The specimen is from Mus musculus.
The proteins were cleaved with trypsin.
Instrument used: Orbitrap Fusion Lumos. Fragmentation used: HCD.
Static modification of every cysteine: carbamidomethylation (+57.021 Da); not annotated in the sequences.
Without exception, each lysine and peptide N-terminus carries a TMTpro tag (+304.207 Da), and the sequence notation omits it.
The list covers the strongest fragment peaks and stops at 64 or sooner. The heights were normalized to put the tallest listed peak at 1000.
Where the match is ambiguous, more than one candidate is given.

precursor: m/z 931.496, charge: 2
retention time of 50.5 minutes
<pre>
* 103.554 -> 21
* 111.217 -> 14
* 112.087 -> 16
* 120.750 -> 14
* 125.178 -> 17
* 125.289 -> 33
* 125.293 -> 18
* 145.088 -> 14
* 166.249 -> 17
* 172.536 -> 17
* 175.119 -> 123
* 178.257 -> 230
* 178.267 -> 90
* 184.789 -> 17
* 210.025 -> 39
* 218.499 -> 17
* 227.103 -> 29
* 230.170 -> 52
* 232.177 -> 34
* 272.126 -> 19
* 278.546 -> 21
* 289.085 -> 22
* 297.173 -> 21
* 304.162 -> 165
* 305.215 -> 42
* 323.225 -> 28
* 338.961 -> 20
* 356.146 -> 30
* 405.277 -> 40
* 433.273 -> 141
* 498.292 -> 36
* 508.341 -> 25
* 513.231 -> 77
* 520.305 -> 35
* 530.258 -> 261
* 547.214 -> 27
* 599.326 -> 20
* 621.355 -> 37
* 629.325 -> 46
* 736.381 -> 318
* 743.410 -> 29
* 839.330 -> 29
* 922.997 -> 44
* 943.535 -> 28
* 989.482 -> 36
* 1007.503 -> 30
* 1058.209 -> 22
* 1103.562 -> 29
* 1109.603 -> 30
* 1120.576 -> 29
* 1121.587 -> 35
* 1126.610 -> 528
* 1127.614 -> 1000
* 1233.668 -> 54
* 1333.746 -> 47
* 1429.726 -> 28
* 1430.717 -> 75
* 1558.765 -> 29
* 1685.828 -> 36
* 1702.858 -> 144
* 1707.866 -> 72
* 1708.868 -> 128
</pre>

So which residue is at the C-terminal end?
R, arginine.

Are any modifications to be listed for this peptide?
No modification to report.

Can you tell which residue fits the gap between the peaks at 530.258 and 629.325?
It works out to 99.067, which fits valine (V) (residue mass 99.068).

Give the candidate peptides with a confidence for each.
QSTDPSSILVPEER (0.99)

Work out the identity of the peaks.
y1+ (175.119), y2+ (304.162), y4+ (530.258), y5+ (629.325), y10+ (1126.610), y13+ (1429.726), b1+ (433.273), b2+ (520.305), b3+ (621.355), b4+ (736.381), b7+ (1007.503), b8+ (1120.576), b9+ (1233.668), y4-NH3+ (513.231), b7-H2O+ (989.482), b8-NH3+ (1103.562), a1+ (405.277), internal PE (227.103), internal PSS (272.126), internal PEE (356.146), internal PSSIL (498.292), R-NH3 immonium (112.087), cleaved tag (305.215), b8+ 13C (1121.587)

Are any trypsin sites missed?
It has none.